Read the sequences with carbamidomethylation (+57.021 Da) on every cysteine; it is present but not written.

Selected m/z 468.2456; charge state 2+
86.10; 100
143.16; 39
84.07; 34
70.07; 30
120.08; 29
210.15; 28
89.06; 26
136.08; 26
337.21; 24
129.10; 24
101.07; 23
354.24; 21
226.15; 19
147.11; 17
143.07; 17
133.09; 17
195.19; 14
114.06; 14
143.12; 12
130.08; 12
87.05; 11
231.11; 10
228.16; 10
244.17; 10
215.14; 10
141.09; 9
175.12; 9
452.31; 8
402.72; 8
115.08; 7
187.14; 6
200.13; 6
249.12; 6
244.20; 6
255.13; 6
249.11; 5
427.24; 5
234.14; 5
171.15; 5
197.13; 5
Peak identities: 147.11: y(1) +K, 114.06: b(1) +[Acetyl]-A, 129.10: y(1)-H2O, 130.08: y(1)-NH3, 402.72: y(7)-H2O 2+, 86.10: imm(L/I), 101.07: imm(Q), 120.08: imm(F)
Candidates, best first:
1. [Acetyl]-AQFDLTAK [highly likely, 90%]
Formula: C42H66N10O14
Error: +0.7 ppm
Intensity explained: 34%
Cleavages seen: 2 of 7
From protein: Eukaryotic translation initiation factor 3 subunit E (LOC112273497, A0A2K1IU64)
Location: 2-9
Observed mass: 934.477 Da

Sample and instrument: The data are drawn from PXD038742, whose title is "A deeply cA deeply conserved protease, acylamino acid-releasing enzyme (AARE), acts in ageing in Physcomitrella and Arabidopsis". Protonema extracts; anti-GFP (GFP-Trap) immunoprecipitation of Citrine-tagged AARE; SDS-PAGE band excision or on-bead trypsin digestion, C18 StageTips; nanoLC-MS/MS on Orbitrap Q Exactive Plus; Mascot and MaxQuant label-free quantification. Sample details: organism: Physcomitrella patens. The peptides come from proteins digested with trypsin.